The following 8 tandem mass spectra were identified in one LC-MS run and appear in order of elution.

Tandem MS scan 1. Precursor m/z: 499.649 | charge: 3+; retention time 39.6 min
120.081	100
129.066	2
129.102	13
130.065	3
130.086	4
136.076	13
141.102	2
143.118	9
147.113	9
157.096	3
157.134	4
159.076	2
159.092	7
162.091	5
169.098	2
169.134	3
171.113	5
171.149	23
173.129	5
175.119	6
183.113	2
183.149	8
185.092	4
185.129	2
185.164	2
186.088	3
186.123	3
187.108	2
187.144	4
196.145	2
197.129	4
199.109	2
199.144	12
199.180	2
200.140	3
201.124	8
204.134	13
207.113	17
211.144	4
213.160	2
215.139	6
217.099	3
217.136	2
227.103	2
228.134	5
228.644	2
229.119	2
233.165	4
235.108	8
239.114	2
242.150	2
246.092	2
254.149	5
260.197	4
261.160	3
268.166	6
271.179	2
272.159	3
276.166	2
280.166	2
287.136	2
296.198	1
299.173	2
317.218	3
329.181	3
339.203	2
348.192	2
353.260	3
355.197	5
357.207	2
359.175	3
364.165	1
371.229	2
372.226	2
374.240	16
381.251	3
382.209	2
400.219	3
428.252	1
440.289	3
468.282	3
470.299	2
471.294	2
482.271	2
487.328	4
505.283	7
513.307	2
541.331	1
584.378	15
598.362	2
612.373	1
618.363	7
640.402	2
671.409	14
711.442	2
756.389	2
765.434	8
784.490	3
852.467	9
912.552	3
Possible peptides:
1) VVITGLGAISPIGIGK picked at isotope +2, 99%
Matched intensity: 33%
Cleavages seen: 12 of 15
Residues whose order the peaks leave open: I3-G5
Matched peaks: 129.102 y1-18 | 130.086 y1-17 | 147.113 y1 | 171.149 a2 | 186.123 y2-18 | 187.108 y2-17 | 199.144 b2 | 204.134 y2 | 228.134 int(GLG) | 242.150 int(LGA) | 254.149 int(ITG-18) | 268.166 int(PIG) | 272.159 int(ITG) | 299.173 int(GLGA) | 317.218 y3 | 329.181 int(TGLG) | 355.197 int(SPIG) | 371.229 int(VITG) | 374.240 y4 | 381.251 int(PIGI) | 470.299 b5 | 487.328 y5 | 584.378 y6 | 640.402 b7 | 671.409 y7 | 711.442 b8 | 784.490 y8 | 912.552 y10

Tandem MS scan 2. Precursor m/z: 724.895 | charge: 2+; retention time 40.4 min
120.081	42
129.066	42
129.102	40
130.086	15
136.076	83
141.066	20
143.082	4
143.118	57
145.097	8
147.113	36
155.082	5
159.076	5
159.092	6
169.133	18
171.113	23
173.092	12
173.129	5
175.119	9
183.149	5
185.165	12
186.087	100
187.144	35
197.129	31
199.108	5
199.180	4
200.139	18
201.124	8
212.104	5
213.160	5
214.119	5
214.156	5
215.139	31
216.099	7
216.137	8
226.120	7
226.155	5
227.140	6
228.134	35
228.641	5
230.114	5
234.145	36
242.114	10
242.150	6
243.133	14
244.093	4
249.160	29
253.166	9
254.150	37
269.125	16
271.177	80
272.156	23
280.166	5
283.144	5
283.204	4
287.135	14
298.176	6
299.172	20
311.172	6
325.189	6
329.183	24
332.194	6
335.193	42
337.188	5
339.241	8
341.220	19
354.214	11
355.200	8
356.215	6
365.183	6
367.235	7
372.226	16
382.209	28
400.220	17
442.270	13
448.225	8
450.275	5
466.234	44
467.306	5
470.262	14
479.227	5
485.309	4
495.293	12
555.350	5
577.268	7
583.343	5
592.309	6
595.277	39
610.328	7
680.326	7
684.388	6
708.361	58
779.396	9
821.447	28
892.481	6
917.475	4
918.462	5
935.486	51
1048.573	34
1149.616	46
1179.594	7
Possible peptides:
1) GAGLTLNILEMTSK picked at isotope +1, 99%
Matched intensity: 51%
Cleavages seen: 12 of 13
Residues whose order the peaks leave open: G1-A2
Matched peaks: 129.066 b2 | 129.102 y1-18 | 130.086 y1-17 | 147.113 y1 | 186.087 b3 | 216.137 y2-18 | 234.145 y2 | 242.150 int(AGL) | 271.177 a4 | 299.172 b4 | 311.172 int(TLN-18) | 329.183 int(TLN) | 335.193 y3 | 341.220 int(LNI) | 372.226 a5 | 382.209 b5-18 | 400.220 b5 | 442.270 int(LTLN) | 448.225 y4-18 | 466.234 y4 | 470.262 int(NILE) | 495.293 b6-18 | 577.268 y5-18 | 595.277 y5 | 708.361 y6 | 821.447 y7 | 917.475 y8-18 | 918.462 y8-17 | 935.486 y8 | 1048.573 y9 | 1149.616 y10

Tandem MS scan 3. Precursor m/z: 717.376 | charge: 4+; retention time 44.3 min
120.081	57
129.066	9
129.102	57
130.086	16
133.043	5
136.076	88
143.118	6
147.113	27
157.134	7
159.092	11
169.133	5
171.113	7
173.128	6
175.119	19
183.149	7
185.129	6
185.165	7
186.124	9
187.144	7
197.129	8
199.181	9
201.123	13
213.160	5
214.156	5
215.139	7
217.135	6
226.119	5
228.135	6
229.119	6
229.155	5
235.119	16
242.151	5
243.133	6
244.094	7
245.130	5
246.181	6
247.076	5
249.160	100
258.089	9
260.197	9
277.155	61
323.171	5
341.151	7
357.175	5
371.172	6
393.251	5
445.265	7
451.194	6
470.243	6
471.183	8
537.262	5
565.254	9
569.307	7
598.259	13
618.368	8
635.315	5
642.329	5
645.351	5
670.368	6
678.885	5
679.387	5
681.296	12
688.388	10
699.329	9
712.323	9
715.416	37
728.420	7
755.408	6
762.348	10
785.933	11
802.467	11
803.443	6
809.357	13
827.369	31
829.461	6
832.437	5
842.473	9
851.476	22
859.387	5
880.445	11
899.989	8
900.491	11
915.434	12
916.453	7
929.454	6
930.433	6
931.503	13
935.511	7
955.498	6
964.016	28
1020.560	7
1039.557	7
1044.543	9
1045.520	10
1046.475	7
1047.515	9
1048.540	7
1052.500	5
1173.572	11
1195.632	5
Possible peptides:
1) NLREELC[+57.0215]HLQDDLGKLETDNVLLK picked at isotope +1, 90%
Matched intensity: 17%
Cleavages seen: 11 of 23
Residues whose order the peaks leave open: N1-L2, R3-E5, L9-D12, L13-L16, T18-V21
Matched peaks: 129.102 y1-18 | 130.086 y1-17 | 133.043 imm. C(cam) | 147.113 y1 | 187.144 y3^2 | 228.135 b2 | 260.197 y2 | 642.329 b5 | 755.408 b6 | 762.348 b12^2 | 802.467 y7 | 915.434 b7 | 931.503 y8 | 1047.515 y18-17^2 | 1052.500 b8

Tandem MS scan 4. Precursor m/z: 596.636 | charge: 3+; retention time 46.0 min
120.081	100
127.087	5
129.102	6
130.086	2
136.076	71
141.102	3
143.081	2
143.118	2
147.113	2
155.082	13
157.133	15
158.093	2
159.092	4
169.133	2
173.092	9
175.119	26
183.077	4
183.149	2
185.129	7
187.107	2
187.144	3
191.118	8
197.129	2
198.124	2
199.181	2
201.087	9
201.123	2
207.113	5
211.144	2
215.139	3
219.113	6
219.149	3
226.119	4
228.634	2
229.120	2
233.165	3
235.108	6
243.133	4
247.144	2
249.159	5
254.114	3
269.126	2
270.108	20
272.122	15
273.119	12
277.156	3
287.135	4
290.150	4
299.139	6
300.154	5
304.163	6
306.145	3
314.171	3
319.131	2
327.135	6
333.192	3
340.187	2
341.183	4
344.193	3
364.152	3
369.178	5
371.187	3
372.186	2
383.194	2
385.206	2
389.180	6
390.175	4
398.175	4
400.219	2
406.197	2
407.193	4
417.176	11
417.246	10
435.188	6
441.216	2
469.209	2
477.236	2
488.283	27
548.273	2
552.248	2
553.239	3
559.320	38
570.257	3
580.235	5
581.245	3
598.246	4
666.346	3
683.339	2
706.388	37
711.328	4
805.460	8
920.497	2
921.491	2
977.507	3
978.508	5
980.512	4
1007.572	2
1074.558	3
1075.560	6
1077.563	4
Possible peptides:
1) EAAYYLPGDVFAALER picked at isotope +3, 99%
Matched intensity: 81%
Cleavages seen: 13 of 15
Residues whose order the peaks leave open: E1-A2, G8-D9
Matched peaks: 120.081 imm. F | 127.087 int(PG-28) | 136.076 imm. Y | 143.081 int(AA) | 155.082 int(PG) | 157.133 int(AL-28) | 158.093 y1-17 | 173.092 a2 | 175.119 y1 | 183.077 b2-18 | 183.149 int(LP-28) | 185.129 int(AL) | 191.118 int(FA-28) | 201.087 b2 | 207.113 int(AY-28) | 211.144 int(LP) | 215.139 int(LE-28) | 219.113 int(FA) | 219.149 int(VF-28) | 235.108 int(AY) | 243.133 int(LE) | 247.144 int(VF) | 249.159 int(YL-28) | 254.114 b3-18 | 270.108 int(PGD) | 272.122 b3 | 277.156 int(YL) | 287.135 y2-17 | 290.150 int(FAA) | 299.139 int(YY-28) | 304.163 y2 | 306.145 int(AAY) | 314.171 int(ALE) | 327.135 int(YY) | 369.178 int(PGDV) | 383.194 int(LPGD) | 385.206 int(AALE) | 400.219 y3-17 | 407.193 a4 | 417.176 b4-18 | 417.246 y3 | 435.188 b4 | 469.209 int(AAYY) | 488.283 y4 | 559.320 y5 | 570.257 a5 | 580.235 b5-18 | 598.246 b5 | 683.339 a6 | 706.388 y6 | 711.328 b6 | 805.460 y7 | 977.507 y9 | 978.508 y9 iso1 | 1074.558 y10 | 1075.560 y10 iso1

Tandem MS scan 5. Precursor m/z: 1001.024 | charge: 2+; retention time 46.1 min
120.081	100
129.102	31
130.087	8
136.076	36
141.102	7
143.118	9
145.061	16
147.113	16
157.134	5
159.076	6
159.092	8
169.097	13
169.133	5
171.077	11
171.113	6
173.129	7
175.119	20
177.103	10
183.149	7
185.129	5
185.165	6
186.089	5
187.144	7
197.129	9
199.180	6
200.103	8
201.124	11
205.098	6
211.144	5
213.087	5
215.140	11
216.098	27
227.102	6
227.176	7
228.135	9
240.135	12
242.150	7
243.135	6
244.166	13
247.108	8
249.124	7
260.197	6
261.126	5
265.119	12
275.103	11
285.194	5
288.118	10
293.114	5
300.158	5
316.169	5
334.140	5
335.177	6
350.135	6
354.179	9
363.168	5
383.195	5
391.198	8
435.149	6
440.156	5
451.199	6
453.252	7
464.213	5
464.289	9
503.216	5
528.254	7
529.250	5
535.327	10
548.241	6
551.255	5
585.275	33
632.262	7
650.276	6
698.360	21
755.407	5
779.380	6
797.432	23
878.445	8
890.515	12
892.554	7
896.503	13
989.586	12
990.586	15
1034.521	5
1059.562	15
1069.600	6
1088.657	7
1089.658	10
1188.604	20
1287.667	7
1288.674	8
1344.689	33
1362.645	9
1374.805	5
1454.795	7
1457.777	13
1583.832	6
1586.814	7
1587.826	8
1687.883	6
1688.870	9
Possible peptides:
1) EYGFEGNLVVGANIAGFLK picked at isotope +3, 95%
Matched intensity: 31%
Cleavages seen: 9 of 18
Residues whose order the peaks leave open: E1-Y2, F4-L8, G11-I14, G16-F17
Matched peaks: 120.081 imm. F | 129.102 y1-18 | 130.087 y1-17 | 136.076 imm. Y | 147.113 y1 | 228.135 int(VGA) | 242.150 int(IAG) | 260.197 y2 | 265.119 a2 | 275.103 b2-18 | 293.114 b2 | 334.140 int(GFE) | 350.135 b3 | 464.289 y4 | 535.327 y5 | 890.515 y9 | 989.586 y10 | 990.586 y10 iso1 | 1088.657 y11 | 1089.658 y11 iso1

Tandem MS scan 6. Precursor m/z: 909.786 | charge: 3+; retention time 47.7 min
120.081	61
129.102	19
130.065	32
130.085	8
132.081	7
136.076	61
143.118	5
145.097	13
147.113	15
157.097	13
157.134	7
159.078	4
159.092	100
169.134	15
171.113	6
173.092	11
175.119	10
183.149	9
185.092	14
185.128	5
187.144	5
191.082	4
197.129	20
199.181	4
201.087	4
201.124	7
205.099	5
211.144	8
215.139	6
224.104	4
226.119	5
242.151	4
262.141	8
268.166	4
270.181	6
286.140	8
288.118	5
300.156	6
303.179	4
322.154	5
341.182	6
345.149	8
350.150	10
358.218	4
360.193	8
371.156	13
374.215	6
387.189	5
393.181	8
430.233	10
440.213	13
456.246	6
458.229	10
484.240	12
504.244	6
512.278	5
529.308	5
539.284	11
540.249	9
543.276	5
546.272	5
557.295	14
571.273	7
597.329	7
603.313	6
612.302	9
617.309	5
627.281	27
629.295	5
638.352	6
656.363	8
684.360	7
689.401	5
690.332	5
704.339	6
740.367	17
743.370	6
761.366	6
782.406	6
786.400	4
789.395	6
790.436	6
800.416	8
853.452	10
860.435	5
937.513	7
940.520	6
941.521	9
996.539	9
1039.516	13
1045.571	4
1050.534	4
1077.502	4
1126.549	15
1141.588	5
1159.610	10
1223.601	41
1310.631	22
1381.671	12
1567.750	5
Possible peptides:
1) TADGLVVGSPVYWASPSGEIISFMDK picked at isotope +1, 99%
Matched intensity: 74%
Cleavages seen: 20 of 25
Residues whose order the peaks leave open: T1-A2, G4-L5, G8-S9, P10-V11, G18-E19
Matched peaks: 120.081 imm. F | 129.102 y1-18 | 130.085 y1-17 | 136.076 imm. Y | 143.118 int(GL-28) | 145.097 a2 | 147.113 y1 | 157.097 int(VG) | 159.078 int(AS) | 159.092 imm. W | 169.134 int(PV-28) | 171.113 int(GL) | 173.092 b2 | 185.092 int(SP) | 197.129 int(PV) | 201.124 int(IS) | 262.141 y2 | 270.181 int(GLV) | 286.140 int(DGL) | 288.118 b3 | 300.156 int(GEI) | 322.154 int(YW-28) | 341.182 int(VGSP) | 350.150 int(YW) | 360.193 int(PVY) | 371.156 int(PSGE) | 387.189 int(SGEI) | 393.181 y3 | 430.233 a5 | 440.213 b5-18 | 458.229 b5 | 484.240 int(PSGEI) | 539.284 b6-18 | 540.249 y4 | 546.272 int(PVYW) | 557.295 b6 | 597.329 int(PSGEII) | 612.302 y11^2 | 617.309 int(PVYWA) | 627.281 y5 | 638.352 b7-18 | 656.363 b7 | 704.339 int(PVYWAS) | 740.367 y6 | 782.406 b9-18 | 800.416 b9 | 853.452 y7 | 996.539 b11 | 1039.516 y9 | 1126.549 y10 | 1141.588 b12-18 | 1159.610 b12 | 1223.601 y11 | 1310.631 y12 | 1381.671 y13 | 1567.750 y14

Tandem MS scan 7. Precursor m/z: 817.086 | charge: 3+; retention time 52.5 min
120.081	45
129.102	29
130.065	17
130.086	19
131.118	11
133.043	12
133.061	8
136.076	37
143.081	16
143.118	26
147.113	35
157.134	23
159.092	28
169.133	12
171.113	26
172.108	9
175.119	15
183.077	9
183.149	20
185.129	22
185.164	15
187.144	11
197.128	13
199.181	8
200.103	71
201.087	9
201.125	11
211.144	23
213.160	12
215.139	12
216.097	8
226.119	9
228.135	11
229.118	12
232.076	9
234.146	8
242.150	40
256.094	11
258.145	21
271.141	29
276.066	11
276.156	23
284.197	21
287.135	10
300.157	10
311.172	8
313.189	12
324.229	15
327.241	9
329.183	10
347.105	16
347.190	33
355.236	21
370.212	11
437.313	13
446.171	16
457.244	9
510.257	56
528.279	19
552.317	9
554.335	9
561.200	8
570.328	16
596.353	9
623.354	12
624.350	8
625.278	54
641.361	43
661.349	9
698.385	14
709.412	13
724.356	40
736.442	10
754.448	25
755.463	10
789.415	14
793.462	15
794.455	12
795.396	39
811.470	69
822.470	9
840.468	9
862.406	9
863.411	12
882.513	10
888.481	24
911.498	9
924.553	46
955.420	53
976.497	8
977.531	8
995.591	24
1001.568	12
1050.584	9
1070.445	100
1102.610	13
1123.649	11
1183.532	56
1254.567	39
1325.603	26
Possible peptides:
1) IGIASQALGIAQAALDC[+57.0215]AVDYAEK picked at isotope +1, 99%
Matched intensity: 71%
Cleavages seen: 21 of 23
Residues whose order the peaks leave open: I1-G2, S5-Q6
Matched peaks: 129.102 y1-18 | 130.086 y1-17 | 133.043 imm. C(cam) | 136.076 imm. Y | 143.081 int(AA) | 143.118 a2 | 147.113 y1 | 157.134 int(IA-28) | 171.113 b2 | 172.108 int(QA-28) | 183.077 int(AE-18) | 185.129 int(IA) | 200.103 int(QA) | 201.087 int(AE) | 201.125 int(LD-28) | 216.097 int(SQ) | 229.118 int(LD) | 232.076 int(C[+57.0215]A) | 242.150 int(GIA) | 258.145 y2-18 | 271.141 int(AQA) | 276.066 int(DC[+57.0215]) | 276.156 y2 | 284.197 b3 | 287.135 int(ASQ) | 300.157 int(ALD) | 313.189 int(QAL) | 327.241 a4 | 329.183 y3-18 | 347.105 int(DC[+57.0215]A) | 347.190 y3 | 355.236 b4 | 370.212 int(QALG) | 446.171 int(DC[+57.0215]AV) | 510.257 y4 | 552.317 b6-18 | 570.328 b6 | 623.354 b7-18 | 625.278 y5 | 641.361 b7 | 724.356 y6 | 736.442 b8-18 | 754.448 b8 | 793.462 b9-18 | 795.396 y7 | 811.470 b9 | 924.553 b10 | 955.420 y8 | 995.591 b11 | 1070.445 y9 | 1123.649 b12 | 1183.532 y10 | 1254.567 y11 | 1325.603 y12

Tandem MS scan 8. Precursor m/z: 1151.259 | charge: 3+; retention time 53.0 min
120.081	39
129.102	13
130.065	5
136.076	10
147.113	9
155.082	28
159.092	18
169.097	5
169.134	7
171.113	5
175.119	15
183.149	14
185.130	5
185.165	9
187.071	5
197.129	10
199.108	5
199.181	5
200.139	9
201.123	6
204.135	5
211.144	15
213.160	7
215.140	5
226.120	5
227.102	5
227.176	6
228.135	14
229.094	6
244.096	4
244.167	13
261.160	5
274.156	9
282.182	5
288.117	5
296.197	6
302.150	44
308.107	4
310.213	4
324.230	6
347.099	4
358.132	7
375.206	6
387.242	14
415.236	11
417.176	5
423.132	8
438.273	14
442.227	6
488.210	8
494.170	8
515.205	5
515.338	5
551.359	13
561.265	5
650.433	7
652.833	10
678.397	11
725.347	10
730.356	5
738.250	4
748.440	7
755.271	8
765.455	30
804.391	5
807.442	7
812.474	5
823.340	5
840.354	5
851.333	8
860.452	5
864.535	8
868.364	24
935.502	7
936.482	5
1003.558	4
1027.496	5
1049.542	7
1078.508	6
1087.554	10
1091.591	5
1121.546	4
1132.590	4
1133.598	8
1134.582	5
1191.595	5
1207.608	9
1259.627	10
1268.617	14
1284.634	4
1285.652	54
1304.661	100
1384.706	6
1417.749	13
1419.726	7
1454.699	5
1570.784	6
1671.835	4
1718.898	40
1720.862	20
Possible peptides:
1) AAGGEEPLPEGLFWLLVTGEVPTPEQVSWVSR picked at isotope +1, 90%
Matched intensity: 19%
Cleavages seen: 11 of 31
Residues whose order the peaks leave open: A1-E6, P7-L8, P9-L12, L15-V17, G19-V21, P22-T23, P24-S28, W29-S31
Matched peaks: 120.081 imm. F | 159.092 imm. W | 175.119 y1 | 274.156 y4^2 | 515.205 b6 | 725.347 b8 | 804.391 b9-18 | 1087.554 y9 | 1121.546 b12 | 1268.617 b13 | 1285.652 y11 | 1454.699 b14 | 1570.784 y14 | 1671.835 y15

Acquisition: Digestion: trypsin. The spectra come from Q Exactive HF, and fragmentation was by HCD.